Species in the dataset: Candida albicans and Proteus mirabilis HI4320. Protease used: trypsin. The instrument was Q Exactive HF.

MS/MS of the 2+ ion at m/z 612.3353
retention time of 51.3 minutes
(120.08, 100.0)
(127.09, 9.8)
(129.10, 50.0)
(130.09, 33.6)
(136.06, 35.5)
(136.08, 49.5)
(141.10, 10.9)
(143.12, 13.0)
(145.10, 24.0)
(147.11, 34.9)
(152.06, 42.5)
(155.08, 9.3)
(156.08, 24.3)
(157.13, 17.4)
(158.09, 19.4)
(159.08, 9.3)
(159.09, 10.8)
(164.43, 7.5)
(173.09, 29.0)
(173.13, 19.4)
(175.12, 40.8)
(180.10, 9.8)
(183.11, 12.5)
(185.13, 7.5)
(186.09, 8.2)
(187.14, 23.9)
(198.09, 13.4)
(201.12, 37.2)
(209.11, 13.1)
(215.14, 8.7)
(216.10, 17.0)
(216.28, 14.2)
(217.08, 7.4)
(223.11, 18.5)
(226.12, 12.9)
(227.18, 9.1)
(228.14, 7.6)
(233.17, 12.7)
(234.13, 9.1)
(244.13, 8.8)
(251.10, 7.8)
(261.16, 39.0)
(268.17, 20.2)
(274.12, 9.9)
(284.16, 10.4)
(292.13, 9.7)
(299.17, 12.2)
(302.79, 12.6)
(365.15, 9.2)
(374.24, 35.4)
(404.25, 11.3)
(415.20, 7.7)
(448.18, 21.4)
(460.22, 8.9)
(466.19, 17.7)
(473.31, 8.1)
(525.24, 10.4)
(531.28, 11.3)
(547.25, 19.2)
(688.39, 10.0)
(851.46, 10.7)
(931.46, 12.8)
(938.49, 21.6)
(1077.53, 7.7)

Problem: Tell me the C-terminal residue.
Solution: K, lysine.

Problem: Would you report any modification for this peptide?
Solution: Nope.

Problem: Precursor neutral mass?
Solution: Using (m/z − 1.00728) × 2, the mass is 1222.656 Da.

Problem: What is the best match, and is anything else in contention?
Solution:
#1 ATISYNTVINK, probability 0.99

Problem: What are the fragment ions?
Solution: 129.10 y1-18, 136.08 imm. Y, 261.16 y2, 374.24 y3, 147.11 y1, 130.09 y1-17, 173.09 b2, 145.10 a2, 938.49 y8, 268.17 b3-18, 466.19 internal SYNT, 851.46 y7, 688.39 y6, 155.08 b2-18, 365.15 internal SYN, 244.13 y2-17, 473.31 y4

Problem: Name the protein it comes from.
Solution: Fimbrial outer membrane usher protein (mrpC, B4EUK1, Proteus mirabilis), residues 592 to 602.

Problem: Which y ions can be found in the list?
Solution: y1, y2, y3, y4, y6, y7 and y8.